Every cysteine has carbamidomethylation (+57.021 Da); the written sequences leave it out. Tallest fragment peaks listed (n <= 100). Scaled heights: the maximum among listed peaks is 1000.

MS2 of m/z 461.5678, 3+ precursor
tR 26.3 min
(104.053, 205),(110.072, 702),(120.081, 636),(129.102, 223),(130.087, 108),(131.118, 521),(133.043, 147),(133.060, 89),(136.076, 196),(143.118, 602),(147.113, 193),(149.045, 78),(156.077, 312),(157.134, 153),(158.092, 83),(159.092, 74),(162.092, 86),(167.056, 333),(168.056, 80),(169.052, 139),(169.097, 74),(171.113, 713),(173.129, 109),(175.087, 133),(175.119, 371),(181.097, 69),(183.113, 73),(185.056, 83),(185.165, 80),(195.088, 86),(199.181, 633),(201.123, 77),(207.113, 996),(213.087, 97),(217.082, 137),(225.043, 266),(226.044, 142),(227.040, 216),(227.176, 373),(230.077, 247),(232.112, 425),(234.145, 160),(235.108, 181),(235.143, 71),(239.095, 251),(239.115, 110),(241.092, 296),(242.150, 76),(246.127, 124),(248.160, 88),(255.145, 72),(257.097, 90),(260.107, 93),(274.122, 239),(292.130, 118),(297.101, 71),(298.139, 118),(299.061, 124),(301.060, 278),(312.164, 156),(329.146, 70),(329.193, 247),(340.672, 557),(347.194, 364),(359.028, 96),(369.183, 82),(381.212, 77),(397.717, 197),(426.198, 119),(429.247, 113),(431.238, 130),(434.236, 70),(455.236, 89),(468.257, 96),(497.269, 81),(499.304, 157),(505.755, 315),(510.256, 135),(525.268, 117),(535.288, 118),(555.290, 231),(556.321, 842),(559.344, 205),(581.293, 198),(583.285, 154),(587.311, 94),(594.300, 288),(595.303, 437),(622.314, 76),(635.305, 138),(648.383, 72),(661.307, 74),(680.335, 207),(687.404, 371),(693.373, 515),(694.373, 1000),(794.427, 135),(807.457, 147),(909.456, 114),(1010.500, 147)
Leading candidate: LCVTDTHGGLPGR
Probability correct: 0.99
Alternative assignments: none
Modifications: only the fixed ones; Mass error: +3.1 ppm; Share of listed intensity explained: 24%; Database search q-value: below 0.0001; Residues the ladder does not order: G9-L10, P11-G12
Ions assigned: 110.072 = imm. H, 133.043 = imm. C(cam), 158.092 = y1-17, 175.119 = y1, 246.127 = a2, 274.122 = b2, 312.164 = y3-17, 329.193 = y3, 347.194 = y7^2, 397.717 = y8^2, 455.236 = y9^2, 499.304 = y5, 505.755 = y10^2, 555.290 = y11^2, 556.321 = y6, 635.305 = y12^2, 693.373 = y7, 794.427 = y8, 909.456 = y9, 1010.500 = y10

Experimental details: Proteolysis was carried out with trypsin. Fragmented using HCD.